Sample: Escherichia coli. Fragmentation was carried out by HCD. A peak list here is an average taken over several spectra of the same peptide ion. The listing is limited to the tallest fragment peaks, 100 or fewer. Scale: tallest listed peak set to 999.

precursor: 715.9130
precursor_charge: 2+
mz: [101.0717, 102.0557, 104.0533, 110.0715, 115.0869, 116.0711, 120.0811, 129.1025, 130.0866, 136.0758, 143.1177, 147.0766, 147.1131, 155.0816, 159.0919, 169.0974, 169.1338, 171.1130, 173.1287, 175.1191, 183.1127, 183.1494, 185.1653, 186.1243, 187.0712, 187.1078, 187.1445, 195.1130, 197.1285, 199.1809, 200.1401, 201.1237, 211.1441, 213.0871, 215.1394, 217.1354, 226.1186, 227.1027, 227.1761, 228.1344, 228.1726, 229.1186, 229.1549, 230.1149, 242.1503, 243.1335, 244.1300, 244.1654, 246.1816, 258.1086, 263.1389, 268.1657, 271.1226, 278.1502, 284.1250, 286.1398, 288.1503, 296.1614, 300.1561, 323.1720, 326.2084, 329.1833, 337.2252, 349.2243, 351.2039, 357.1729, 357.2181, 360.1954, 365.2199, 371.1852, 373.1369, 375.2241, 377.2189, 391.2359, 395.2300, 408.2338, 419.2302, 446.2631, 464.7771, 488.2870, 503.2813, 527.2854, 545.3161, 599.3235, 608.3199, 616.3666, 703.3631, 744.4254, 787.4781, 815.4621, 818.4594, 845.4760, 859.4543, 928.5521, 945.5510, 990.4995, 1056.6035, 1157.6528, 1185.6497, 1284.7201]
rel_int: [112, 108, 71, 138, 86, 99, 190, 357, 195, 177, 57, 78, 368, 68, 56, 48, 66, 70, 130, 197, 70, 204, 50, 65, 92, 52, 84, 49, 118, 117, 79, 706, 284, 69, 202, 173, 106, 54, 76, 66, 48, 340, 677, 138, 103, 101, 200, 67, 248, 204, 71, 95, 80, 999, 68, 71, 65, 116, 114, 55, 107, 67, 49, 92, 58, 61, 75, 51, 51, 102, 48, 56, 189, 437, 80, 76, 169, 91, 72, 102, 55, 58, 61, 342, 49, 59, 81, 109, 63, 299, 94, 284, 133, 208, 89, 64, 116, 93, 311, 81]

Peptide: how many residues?
12 amino acid residues.

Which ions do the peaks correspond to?
imm(Q)	101.0717
imm(E)	102.0557
imm(M)	104.0533
imm(F)	120.0811
y1-H2O	129.1025
y1-NH3	130.0866
y1	147.1131
y2-H2O	228.1726
y2-NH3	229.1549
y2	246.1816
b2-NH3	271.1226
b2	288.1503
internal QEV	357.1729
y3-H2O	357.2181
y3	375.2241
b7(2+)	408.2338
b8(2+)	464.7771
y4	503.2813
y5	616.3666
b7	815.4621
b8	928.5521
b9	1056.6035
a10	1157.6528
b10	1185.6497
b11	1284.7201

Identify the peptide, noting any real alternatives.
MRFPLAVLQEVK [very strong]

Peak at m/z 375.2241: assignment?
The peak at m/z 375.2241 is assigned to y3, which represents the last 3 residues (EVK), charge 1+.

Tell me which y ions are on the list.
y1, y2, y3, y4 and y5.

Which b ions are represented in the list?
b2, b7, b8, b9, b10 and b11.